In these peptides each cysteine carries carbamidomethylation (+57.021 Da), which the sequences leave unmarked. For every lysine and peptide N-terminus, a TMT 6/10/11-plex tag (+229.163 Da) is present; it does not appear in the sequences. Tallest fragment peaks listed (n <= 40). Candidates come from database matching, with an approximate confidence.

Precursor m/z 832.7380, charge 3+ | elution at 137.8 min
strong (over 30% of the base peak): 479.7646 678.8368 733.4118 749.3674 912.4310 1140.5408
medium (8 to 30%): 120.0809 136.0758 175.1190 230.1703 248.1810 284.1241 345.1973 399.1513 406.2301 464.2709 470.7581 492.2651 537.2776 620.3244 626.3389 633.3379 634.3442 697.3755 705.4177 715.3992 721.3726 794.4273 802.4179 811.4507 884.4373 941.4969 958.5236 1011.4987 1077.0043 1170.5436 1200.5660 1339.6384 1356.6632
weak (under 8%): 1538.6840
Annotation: [(175.1190, "y1"), (811.4507, "y7"), (406.2301, "y7^2"), (958.5236, "y8"), (479.7646, "y8^2"), (537.2776, "y9^2"), (1356.6632, "y12"), (678.8368, "y12^2"), (345.1973, "b1"), (492.2651, "b2"), (620.3244, "b3"), (749.3674, "b4"), (912.4310, "b5"), (1011.4987, "b6"), (1140.5408, "b7"), (1538.6840, "b11"), (626.3389, "y5-17"), (697.3755, "y6-17"), (794.4273, "y7-17"), (941.4969, "y8-17"), (470.7581, "y8-18^2"), (1339.6384, "y12-17"), (464.2709, "a2"), (721.3726, "a4"), (884.4373, "a5"), (284.1241, "EPG internal"), (399.1513, "PGED internal"), (120.0809, "imm. F"), (136.0758, "imm. Y"), (230.1703, "tag ion")]
Match: DFQEYVEPGEDFPASPQRR (prob. 99%)
Modified residues: only the fixed ones
Formula: C108[13C]4H163N28[15N]O36
Intensity explained: 84%
Bonds covered: 11 of 18
Source protein: Cytoplasmic dynein 1 light intermediate chain 1 (DYNC1LI1, Q9Y6G9)
Measured neutral mass: 2495.192 Da
Order taken from the database: P8-E10, P13-R18

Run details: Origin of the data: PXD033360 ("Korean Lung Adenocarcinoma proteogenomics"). Organism of origin: Homo sapiens. Experimental condition: material: lung tissue; clinical group: never-smoker lung adenocarcinoma without EGFR or ALK alteration; extract: tryptic peptides, high-pH reversed-phase fraction, global proteome; fraction: 10. The digest was prepared with trypsin. The instrument was Q Exactive, and the fragmentation method was HCD.